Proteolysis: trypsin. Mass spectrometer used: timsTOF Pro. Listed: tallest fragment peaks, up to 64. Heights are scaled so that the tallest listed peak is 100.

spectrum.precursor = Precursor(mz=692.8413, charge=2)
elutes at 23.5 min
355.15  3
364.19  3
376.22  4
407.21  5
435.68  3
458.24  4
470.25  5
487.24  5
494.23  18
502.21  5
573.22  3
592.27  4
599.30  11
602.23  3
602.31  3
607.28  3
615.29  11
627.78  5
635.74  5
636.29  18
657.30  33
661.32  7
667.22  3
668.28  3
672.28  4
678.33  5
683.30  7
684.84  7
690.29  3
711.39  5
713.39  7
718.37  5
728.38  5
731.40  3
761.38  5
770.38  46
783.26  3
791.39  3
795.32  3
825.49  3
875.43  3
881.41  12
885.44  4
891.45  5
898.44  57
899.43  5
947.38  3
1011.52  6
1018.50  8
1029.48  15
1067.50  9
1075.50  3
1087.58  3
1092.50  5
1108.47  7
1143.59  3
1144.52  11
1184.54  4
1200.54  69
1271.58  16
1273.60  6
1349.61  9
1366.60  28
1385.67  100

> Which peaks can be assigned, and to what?
494.23 = y4, 657.30 = y5, 770.38 = y6, 898.44 = y7, 1029.48 = y8, 1200.54 = y10, 1271.58 = y11, 636.29 = y11 2+, 487.24 = b5, 615.29 = b6, 728.38 = b7, 891.45 = b8, 881.41 = y7-NH3, 627.78 = y11-NH3 2+, 1092.50 = b10-NH3, 364.19 = int. LYS

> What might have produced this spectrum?
1. IAGNMQLYSMEK, probability 0.99

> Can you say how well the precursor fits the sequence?
+11.1 ppm, based on a calculated m/z of 692.8336.